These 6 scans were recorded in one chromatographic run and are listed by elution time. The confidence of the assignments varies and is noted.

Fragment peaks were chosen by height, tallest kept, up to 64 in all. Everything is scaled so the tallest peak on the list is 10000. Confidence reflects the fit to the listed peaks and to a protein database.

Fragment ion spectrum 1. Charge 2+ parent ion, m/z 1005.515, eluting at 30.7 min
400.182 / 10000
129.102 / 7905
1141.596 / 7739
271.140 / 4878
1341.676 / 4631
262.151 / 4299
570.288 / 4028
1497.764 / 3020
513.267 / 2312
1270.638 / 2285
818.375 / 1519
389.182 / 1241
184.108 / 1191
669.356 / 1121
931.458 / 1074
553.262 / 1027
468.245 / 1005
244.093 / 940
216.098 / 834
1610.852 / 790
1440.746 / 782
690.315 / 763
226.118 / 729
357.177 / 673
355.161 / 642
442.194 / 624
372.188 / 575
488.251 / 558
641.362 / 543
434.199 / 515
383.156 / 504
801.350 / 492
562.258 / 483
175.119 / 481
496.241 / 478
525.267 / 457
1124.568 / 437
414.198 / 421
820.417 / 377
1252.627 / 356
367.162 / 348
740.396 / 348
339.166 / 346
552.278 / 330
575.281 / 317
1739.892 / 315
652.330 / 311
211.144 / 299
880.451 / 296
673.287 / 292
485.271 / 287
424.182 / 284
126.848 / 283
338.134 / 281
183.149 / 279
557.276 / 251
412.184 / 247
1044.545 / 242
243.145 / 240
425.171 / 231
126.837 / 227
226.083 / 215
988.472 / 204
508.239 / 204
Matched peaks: y1 = 175.119, y2 = 262.151, y4 = 434.199, y5 = 562.258, y6 = 690.315, y7 = 818.375, y8 = 931.458, y9 = 1044.545, y10 = 1141.596, y11 = 1270.638, y12 = 1341.676, y13 = 1440.746, y14 = 1497.764, y15 = 1610.852, y16 = 1739.892, b2 = 271.140, b3 = 400.182, b4 = 513.267, b5 = 570.288, b6 = 669.356, b7 = 740.396, y6-NH3 = 673.287, y7-NH3 = 801.350, y10-NH3 = 1124.568, y11-H2O = 1252.627, b3-NH3 = 383.156, b4-NH3 = 496.241, b5-H2O = 552.278, b5-NH3 = 553.262, b6-NH3 = 652.330, a1 = 129.102, a2 = 243.145, a3 = 372.188, a4 = 485.271, a6 = 641.362, PI-CO internal = 183.149, PI internal = 211.144, NE-CO internal = 216.098, NE-H2O internal = 226.083, NE internal = 244.093, NEL-H2O internal = 339.166, NEL internal = 357.177, NELG internal = 414.198
Rank 1: (cam)-VNELGVAEPIIQQQGDSR
Posterior probability: 0.65
Not ruled out: another sequence or form [0.35]
Precursor neutral mass: 2009.015 Da

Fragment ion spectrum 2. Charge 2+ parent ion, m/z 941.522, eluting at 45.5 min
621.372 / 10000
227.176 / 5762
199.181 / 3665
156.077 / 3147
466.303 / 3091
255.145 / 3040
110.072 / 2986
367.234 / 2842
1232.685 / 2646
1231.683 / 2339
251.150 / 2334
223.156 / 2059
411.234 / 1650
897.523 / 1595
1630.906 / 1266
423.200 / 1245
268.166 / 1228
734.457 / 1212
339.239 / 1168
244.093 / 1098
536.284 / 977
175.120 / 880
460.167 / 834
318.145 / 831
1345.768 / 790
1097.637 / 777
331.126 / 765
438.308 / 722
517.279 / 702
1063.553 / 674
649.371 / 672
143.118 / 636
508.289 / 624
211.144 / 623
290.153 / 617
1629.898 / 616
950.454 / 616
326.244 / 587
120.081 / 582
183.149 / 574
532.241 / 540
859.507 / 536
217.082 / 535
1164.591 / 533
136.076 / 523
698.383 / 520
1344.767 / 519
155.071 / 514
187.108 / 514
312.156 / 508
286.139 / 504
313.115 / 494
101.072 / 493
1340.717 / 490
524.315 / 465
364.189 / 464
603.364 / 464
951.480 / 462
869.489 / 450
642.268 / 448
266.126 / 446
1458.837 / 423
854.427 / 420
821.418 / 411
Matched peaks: y1 = 175.120, y11 = 1231.683, y12 = 1344.767, y15 = 1629.898, b2 = 251.150, b4 = 423.200, b5 = 536.284, b6 = 649.371, a2 = 223.156, a5 = 508.289, a6 = 621.372, imm(Q) = 101.072, imm(H) = 110.072, imm(F) = 120.081, y11 iso1 = 1232.685, y12 iso1 = 1345.768, y15 iso1 = 1630.906
Rank 1: HLGDILPANVQLLFSSR picked at isotope +2
Posterior probability: 0.65
Not ruled out: another sequence or form [0.35]
Precursor neutral mass: 1881.029 Da (M+2 peak)

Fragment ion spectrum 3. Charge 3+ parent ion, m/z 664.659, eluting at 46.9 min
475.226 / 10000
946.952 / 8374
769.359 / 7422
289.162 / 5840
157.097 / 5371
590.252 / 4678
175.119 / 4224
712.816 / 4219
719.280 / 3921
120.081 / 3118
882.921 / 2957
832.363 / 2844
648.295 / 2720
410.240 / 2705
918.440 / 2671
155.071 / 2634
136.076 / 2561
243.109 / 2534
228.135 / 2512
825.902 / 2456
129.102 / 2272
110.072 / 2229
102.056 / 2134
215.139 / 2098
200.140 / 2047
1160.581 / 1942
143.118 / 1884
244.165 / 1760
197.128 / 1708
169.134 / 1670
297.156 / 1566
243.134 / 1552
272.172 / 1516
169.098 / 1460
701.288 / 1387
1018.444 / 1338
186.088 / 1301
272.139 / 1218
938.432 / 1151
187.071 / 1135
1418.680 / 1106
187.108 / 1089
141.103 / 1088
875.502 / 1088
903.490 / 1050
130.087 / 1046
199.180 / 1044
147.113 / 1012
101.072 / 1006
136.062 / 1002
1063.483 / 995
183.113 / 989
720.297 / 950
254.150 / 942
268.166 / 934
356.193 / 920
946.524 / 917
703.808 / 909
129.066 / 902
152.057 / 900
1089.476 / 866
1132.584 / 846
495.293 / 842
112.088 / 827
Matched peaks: y1 = 175.119, y2 = 289.162, y4 = 475.226, y5 = 590.252, y9 = 1018.444, y10 = 1089.476, y13^2+ = 712.816, y14^2+ = 769.359, y15^2+ = 825.902, y16^2+ = 882.921, y17^2+ = 918.440, y18^2+ = 946.952, b2 = 157.097, b3 = 228.135, b9 = 903.490, y2-NH3 = 272.139, y6-H2O = 701.288, y13-H2O^2+ = 703.808, y18-NH3^2+ = 938.432, a2 = 129.102, a3 = 200.140, GA-CO internal = 101.072, GA internal = 129.066, AN internal = 186.088, GE internal = 187.071, EL-CO internal = 215.139, GAN internal = 243.109, EL internal = 243.134, GANL internal = 356.193, imm(E) = 102.056, imm(R-NH3) = 112.088
Rank 1: VGANLLELAAGELEDGENR + a sodium ion in place of a proton (+21.982 Da) (site open)
Posterior probability: 0.90
Precursor neutral mass: 1990.955 Da

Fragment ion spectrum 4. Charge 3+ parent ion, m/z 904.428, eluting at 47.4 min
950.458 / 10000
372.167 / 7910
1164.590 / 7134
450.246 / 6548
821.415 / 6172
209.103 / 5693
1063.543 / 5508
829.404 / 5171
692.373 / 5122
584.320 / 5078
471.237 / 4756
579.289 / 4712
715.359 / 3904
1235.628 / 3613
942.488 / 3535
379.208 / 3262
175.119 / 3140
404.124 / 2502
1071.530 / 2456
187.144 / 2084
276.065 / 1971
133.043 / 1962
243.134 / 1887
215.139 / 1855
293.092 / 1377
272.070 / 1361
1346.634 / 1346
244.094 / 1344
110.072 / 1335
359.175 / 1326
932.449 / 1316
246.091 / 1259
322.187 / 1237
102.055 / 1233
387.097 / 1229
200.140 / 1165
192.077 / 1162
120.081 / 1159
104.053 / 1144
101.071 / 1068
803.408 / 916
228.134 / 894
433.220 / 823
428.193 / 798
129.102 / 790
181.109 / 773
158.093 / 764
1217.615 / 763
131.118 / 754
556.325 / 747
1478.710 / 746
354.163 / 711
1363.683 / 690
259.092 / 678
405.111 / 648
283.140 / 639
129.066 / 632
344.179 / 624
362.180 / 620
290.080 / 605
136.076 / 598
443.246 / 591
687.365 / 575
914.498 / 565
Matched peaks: y1 = 175.119, y2 = 322.187, y3 = 379.208, y4 = 450.246, y5 = 579.289, y6 = 692.373, y7 = 821.415, y8 = 950.458, y9 = 1063.543, y10 = 1164.590, y11 = 1235.628, y12 = 1363.683, y13 = 1478.710, b2 = 209.103, b3 = 372.167, b4 = 471.237, b5 = 584.320, b6 = 715.359, b7 = 829.404, b8 = 942.488, b9 = 1071.530, y1-NH3 = 158.093, y3-NH3 = 362.180, y4-NH3 = 433.220, y7-H2O = 803.408, y8-H2O = 932.449, y11-H2O = 1217.615, a2 = 181.109, a5 = 556.325, a6 = 687.365, a8 = 914.498, AG internal = 129.066, TL-CO internal = 187.144, NI-CO internal = 200.140, TL internal = 215.139, NI internal = 228.134, IE internal = 243.134, DQ internal = 244.094, MN internal = 246.091, EE internal = 259.092, EC(cam)-H2O internal = 272.070, C(cam)D internal = 276.065, EC(cam) internal = 290.080, TLE internal = 344.179, LMN internal = 359.175, C(cam)DQ internal = 404.124, imm(Q) = 101.071, imm(E) = 102.055, imm(M) = 104.053, imm(H) = 110.072, imm(F) = 120.081, imm(C(cam)) = 133.043, imm(Y) = 136.076
Rank 1: AHYVLMNIEC(cam)DQATLEELEAGFR picked at isotope +2
Posterior probability: 0.99
Precursor neutral mass: 2710.262 Da (M+2 peak)

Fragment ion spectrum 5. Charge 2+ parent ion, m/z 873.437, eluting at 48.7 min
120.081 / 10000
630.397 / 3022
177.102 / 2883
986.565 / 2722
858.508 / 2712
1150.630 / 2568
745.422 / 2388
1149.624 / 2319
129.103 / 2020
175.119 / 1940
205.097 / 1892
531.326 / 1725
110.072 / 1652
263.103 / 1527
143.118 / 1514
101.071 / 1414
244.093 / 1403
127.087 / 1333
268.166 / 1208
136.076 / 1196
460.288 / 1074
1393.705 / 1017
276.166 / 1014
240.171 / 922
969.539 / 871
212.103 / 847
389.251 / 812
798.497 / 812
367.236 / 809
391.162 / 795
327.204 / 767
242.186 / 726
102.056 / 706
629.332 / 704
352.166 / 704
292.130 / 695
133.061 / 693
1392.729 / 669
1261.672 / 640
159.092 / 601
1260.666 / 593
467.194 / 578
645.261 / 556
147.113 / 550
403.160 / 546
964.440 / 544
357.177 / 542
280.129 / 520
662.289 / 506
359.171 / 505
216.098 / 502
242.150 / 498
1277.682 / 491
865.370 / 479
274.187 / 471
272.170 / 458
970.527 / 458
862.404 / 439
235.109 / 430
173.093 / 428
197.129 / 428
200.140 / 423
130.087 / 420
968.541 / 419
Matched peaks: y1 = 175.119, y2 = 276.166, y3 = 389.251, y4 = 460.288, y5 = 531.326, y6 = 630.397, y7 = 745.422, y8 = 858.508, y9 = 986.565, y10 = 1149.624, y11 = 1277.682, b2 = 205.097, b3 = 352.166, b4 = 467.194, y9-NH3 = 969.539, y11-NH3 = 1260.666, a2 = 177.102, DQ-CO internal = 216.098, FD-CO internal = 235.109, QL internal = 242.150, DQ internal = 244.093, FD internal = 263.103, QY internal = 292.130, QLD internal = 357.177, FDQ internal = 391.162, imm(Q) = 101.071, imm(F) = 120.081, imm(Y) = 136.076, y10 iso1 = 1150.630, y11-NH3 iso1 = 1261.672
Rank 1: GFFDQYQLDVAALTR picked at isotope +2
Posterior probability: 0.90
Precursor neutral mass: 1744.859 Da (M+2 peak)

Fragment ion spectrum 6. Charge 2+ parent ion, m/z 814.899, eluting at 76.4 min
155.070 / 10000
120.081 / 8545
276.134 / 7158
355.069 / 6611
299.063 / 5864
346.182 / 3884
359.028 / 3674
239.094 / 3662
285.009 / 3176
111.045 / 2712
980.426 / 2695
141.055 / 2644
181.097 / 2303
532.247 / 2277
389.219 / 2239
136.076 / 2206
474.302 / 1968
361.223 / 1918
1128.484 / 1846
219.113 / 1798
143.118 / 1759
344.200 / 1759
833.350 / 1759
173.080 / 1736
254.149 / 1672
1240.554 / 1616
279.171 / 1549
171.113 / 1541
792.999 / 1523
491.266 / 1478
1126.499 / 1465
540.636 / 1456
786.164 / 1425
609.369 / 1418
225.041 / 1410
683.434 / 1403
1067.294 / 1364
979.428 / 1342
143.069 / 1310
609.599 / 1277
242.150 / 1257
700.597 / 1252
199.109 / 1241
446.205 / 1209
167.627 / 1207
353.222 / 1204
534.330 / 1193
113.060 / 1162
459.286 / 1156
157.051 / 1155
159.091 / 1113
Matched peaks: y3 = 346.182, y5 = 532.247, y7 = 833.350, y8 = 980.426, y10 = 1240.554, b2 = 219.113, b3 = 276.134, b4 = 389.219, a4 = 361.223, AGL internal = 242.150, imm(F) = 120.081, imm(W) = 159.091
Rank 1: FAGLLFFWDAN(deam)GNR
Posterior probability: 0.98
Precursor neutral mass: 1627.783 Da

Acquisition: Organism(s): Methylomonas sp. The sample: strain: DH-1; material: cells; medium: nitrate mineral salts medium with 20% methane. The protein sample was treated with trypsin for digestion. MS/MS on Q Exactive Plus, fragmentation by HCD.